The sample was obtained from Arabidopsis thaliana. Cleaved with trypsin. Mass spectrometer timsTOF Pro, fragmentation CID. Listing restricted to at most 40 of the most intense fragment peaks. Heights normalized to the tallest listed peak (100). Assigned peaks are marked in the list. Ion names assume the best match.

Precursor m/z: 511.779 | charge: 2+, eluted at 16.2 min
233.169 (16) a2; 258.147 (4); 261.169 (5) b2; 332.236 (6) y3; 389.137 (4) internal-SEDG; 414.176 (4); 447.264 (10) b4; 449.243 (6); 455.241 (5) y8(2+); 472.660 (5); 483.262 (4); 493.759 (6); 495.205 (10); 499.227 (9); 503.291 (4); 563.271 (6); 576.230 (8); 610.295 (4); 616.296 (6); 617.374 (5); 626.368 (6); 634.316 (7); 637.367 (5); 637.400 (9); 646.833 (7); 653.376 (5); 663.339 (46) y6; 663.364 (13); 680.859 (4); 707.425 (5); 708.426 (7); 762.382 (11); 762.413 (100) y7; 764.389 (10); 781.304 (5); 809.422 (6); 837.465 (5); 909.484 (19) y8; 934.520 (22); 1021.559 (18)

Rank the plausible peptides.
LFVSEDGKK (99%)

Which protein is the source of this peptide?
La-related protein 6B (LARP6B, O80567), residues 259 to 267 (shared; other genes: 2).